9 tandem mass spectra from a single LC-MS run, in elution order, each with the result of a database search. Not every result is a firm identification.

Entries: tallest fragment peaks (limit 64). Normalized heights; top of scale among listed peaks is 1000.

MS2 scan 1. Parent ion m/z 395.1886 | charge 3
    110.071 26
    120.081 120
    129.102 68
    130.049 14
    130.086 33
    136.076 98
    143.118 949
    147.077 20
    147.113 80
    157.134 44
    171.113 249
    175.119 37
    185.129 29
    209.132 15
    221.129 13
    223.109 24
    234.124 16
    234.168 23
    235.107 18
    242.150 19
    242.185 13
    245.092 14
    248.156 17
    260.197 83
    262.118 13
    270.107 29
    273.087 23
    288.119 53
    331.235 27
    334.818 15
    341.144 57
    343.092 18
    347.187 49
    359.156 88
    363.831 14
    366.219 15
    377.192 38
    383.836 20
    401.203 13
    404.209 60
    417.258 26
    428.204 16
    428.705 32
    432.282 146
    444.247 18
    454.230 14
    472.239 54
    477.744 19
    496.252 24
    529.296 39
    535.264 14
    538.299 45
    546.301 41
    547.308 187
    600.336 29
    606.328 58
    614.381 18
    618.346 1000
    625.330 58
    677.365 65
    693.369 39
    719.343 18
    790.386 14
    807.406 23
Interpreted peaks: 120.08: immonium F; 175.12: y1; 209.13: y3 2+; 347.19: y5 2+; 404.21: y6 2+; 417.26: y3; 477.74: y7 2+; 535.26: y8 2+; 546.30: y4; 693.37: y5; 790.39: y6-NH3; 807.41: y6
ID: NDFNFENKR
Probability correct: 0.90
Monoisotopic mass: 1182.5418 Da; Organism: Cellulophaga lytica; Termini: one end was not made by the enzyme

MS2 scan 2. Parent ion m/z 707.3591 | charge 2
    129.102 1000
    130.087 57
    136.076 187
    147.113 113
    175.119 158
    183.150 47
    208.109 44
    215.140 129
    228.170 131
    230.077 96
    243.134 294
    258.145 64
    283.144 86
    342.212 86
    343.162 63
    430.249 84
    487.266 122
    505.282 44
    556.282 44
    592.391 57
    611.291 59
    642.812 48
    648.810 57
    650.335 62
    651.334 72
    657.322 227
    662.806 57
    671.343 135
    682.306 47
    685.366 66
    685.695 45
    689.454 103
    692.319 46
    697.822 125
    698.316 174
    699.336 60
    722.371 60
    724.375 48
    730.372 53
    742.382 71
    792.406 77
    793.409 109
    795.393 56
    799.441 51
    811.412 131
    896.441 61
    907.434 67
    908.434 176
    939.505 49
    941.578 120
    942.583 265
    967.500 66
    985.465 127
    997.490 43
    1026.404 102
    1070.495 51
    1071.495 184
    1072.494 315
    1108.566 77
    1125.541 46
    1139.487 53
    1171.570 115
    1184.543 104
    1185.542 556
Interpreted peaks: 129.10: y1-H2O; 130.09: y1-NH3; 136.08: immonium Y; 147.11: y1; 228.17: b2; 342.21: b3; 430.25: y3; 487.27: y4; 505.28: b4; 650.34: y5; 651.33: y5 13C; 792.41: y7; 793.41: y7 13C; 907.43: y8; 908.43: y8 13C; 1070.50: y9; 1071.50: y9 13C; 1072.49: y9 13C2; 1184.54: y10; 1185.54: y10 13C
ID: VKNYDAAYGPWK via the M+2 peak
Probability correct: 0.99
Monoisotopic mass: 1410.6932 Da; Organism: Cellulophaga lytica

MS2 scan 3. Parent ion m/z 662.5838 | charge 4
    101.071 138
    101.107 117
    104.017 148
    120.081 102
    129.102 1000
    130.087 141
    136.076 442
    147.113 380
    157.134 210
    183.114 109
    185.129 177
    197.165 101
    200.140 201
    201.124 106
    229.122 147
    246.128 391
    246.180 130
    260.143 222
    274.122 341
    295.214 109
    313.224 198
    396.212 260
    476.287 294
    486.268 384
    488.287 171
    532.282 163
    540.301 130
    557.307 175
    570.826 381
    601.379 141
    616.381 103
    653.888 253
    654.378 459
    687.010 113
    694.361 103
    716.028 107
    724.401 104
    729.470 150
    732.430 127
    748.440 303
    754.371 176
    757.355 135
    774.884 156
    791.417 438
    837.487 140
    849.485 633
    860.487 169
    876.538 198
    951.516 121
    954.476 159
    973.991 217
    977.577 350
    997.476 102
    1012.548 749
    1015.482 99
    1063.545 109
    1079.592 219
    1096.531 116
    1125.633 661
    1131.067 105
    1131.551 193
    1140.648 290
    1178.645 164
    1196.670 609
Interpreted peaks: 101.07: immonium Q; 101.11: immonium K; 129.10: y1-H2O; 130.09: y1-NH3; 136.08: immonium Y; 147.11: y1; 246.13: a2; 274.12: b2; 396.21: y7 2+; 486.27: y4; 557.31: y5; 694.36: y6; 716.03: y19 3+; 754.37: y20 3+; 774.88: y13 2+; 791.42: y7; 954.48: y8; 973.99: y17 2+
ID: VC[+71.0371]LDAQGDLLHNETIYPHAPQNK
Probability correct: 0.90
Organism: Cellulophaga lytica

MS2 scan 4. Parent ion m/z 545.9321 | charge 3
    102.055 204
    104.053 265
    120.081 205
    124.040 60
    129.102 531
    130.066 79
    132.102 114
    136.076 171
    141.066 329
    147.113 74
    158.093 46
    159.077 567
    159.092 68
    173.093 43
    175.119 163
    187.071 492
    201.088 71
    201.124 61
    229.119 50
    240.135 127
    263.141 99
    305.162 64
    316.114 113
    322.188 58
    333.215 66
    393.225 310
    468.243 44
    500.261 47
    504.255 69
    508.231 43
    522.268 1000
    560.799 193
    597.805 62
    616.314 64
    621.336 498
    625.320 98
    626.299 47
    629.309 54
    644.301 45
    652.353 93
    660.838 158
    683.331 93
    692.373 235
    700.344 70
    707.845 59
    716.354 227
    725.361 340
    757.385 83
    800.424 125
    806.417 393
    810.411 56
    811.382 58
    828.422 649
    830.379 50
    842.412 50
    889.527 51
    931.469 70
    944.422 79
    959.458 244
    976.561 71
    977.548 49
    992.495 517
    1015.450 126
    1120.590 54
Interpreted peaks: 102.06: immonium E; 120.08: immonium F; 158.09: y1-NH3; 159.08: a2; 159.09: immonium W; 173.09: internal EA-CO; 175.12: y1; 187.07: b2; 201.09: internal EA; 201.12: internal VE-CO; 229.12: internal VE; 305.16: y2-NH3; 316.11: b3; 322.19: y2; 393.23: y3; 500.26: internal KWNA; 504.26: y4-H2O; 508.23: b9 2+; 522.27: y4; 560.80: y9 2+; 616.31: y10-H2O 2+; 621.34: y5; 625.32: y10 2+; 660.84: y11 2+; 692.37: y6; 716.35: y12-H2O 2+; 725.36: y12 2+; 806.42: y7; 992.50: y8; 1015.45: b9; 1120.59: y9
ID: GEEAEKWNAVEAFR
Probability correct: 0.99
Monoisotopic mass: 1634.7689 Da; Organism: Cellulophaga lytica; Termini: one end was not made by the enzyme

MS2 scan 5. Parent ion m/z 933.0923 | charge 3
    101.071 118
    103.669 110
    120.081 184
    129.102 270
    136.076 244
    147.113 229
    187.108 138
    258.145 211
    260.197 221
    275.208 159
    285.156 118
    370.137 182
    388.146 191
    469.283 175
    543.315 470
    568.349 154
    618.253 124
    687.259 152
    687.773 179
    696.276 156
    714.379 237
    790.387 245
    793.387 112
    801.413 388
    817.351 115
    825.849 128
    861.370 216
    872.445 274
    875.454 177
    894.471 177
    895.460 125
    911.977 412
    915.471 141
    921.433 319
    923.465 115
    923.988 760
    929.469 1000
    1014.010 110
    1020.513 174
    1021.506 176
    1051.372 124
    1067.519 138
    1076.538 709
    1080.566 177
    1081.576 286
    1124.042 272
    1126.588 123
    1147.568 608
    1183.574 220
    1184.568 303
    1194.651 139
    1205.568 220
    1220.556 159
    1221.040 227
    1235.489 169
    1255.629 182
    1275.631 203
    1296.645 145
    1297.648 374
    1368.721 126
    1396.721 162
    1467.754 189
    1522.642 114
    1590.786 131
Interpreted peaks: none
ID: unknown

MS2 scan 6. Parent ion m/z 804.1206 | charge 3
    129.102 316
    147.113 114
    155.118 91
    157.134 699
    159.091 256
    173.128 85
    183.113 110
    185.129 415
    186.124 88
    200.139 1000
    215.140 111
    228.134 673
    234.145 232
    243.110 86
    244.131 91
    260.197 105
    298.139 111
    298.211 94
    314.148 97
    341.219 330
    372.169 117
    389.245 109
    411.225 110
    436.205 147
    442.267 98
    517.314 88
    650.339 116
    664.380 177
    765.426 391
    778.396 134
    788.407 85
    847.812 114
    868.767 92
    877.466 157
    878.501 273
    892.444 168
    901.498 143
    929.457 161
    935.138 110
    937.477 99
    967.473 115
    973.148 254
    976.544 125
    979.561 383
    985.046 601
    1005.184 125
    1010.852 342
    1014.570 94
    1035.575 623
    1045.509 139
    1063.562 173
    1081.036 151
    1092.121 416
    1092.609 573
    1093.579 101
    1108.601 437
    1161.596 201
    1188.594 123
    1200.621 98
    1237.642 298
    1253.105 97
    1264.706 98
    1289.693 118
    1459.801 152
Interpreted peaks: 129.10: y1-H2O; 147.11: y1; 200.14: a2; 228.13: b2; 260.20: y2; 298.14: internal PAE; 341.22: b3; 411.23: internal PAEI; 442.27: b4; 985.05: y19 2+; 1035.58: y20 2+; 1092.12: y21 2+; 1161.60: y11; 1289.69: y12; 1459.80: y14
ID: NLITPAEIVGLKGDDTLTAVEIK
Probability correct: 0.90
Monoisotopic mass: 2409.3367 Da; Organism: Cellulophaga lytica; Termini: one end was not made by the enzyme

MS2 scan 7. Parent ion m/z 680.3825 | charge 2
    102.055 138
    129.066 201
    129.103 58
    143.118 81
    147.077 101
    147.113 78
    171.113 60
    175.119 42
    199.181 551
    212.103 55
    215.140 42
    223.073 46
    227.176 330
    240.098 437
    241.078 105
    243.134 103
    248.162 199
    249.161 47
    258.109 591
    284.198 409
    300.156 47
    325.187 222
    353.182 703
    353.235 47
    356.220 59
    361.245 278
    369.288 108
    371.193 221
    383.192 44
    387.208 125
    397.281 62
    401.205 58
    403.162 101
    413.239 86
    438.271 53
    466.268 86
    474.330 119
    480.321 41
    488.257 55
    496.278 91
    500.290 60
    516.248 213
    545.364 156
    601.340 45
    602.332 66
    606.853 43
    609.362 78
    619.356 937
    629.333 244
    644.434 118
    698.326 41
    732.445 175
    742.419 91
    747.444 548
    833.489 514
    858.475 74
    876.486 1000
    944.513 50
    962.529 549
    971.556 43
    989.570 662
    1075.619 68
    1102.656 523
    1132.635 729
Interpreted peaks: 102.06: a1; 129.10: y1-H2O; 143.12: internal VA-CO; 147.11: y1; 171.11: internal VA; 199.18: internal LL-CO; 215.14: internal IT; 227.18: internal LL; 240.10: b2-H2O; 243.13: internal LE; 248.16: y2; 258.11: b2; 284.20: internal VAI; 353.18: b3-H2O; 356.22: internal LLE; 361.25: y3; 371.19: b3; 387.21: internal CVAI; 397.28: internal VAII; 403.16: internal ECVA; 466.27: b4-H2O; 474.33: y4; 545.36: y5; 606.85: y11-H2O 2+; 644.43: y6; 698.33: b6-H2O; 747.44: y7; 858.48: y8-H2O; 876.49: y8; 971.56: y9-H2O; 989.57: y9; 1102.66: y10
ID: EQLLECVAIITK
Probability correct: 0.90
Organism: Cellulophaga lytica

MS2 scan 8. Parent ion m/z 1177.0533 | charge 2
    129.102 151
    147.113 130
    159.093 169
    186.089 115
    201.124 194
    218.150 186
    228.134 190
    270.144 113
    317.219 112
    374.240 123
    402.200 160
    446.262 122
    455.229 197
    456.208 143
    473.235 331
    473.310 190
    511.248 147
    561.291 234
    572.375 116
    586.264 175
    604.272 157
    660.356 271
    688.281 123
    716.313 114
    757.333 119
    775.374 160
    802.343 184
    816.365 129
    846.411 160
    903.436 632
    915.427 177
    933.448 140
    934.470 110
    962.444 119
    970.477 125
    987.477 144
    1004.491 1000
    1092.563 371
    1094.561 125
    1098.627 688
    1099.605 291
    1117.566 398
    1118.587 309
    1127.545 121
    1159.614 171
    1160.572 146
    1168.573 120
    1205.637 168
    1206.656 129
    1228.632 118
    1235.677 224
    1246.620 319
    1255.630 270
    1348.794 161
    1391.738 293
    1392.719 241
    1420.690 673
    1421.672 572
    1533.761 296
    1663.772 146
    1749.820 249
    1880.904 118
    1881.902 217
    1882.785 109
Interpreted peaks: 129.10: y1-H2O; 147.11: y1; 186.09: internal NA; 201.12: y2-NH3; 218.15: y2; 228.13: internal IN; 270.14: b3-H2O; 317.22: y3; 402.20: b4; 446.26: y4; 455.23: b5-H2O; 456.21: b5-NH3; 473.24: b5; 561.29: y5; 586.26: b6-H2O; 604.27: b6; 660.36: y6; 775.37: y7; 802.34: b8-H2O; 846.41: y8; 903.44: y9; 915.43: b9-H2O; 933.45: b9; 987.48: y10-NH3; 1004.49: y10; 1117.57: y11; 1246.62: y12; 1420.69: y13; 1533.76: y14; 1749.82: y16
ID: SSINAMSELC[+71.0371]EITGADVDEVAK
Probability correct: 0.90
Organism: Cellulophaga lytica

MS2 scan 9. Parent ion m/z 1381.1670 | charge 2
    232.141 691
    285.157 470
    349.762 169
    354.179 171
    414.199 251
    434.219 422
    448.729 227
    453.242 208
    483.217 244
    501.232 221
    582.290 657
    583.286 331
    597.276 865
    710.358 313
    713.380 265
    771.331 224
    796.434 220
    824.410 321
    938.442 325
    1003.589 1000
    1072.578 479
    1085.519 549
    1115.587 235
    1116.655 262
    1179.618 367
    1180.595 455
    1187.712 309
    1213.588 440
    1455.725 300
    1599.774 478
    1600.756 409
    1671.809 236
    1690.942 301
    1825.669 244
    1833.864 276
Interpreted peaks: 232.14: y2; 285.16: b3; 414.20: b4; 434.22: y4; 483.22: b5-H2O; 501.23: b5; 582.29: b6-H2O; 597.28: y5; 710.36: y6; 713.38: b7; 796.43: b8-H2O; 824.41: y7; 938.44: y8; 1085.52: y9; 1213.59: y10; 1455.73: y12; 1599.77: y14; 1833.86: y16
ID: NAVESVLTNYAGSELQFNNIYCVGR
Probability correct: 0.90
Organism: Cellulophaga lytica

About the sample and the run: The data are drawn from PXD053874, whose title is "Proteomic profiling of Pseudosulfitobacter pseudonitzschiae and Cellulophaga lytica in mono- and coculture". Species in the dataset: Cellulophaga lytica and Pseudosulfitobacter pseudonitzschiae. Conditions of this sample: material: cells from agar colonies; medium: RMAR agar (1.2% agar). The digesting enzyme was trypsin. Run on Orbitrap Exploris 480, fragmented with HCD.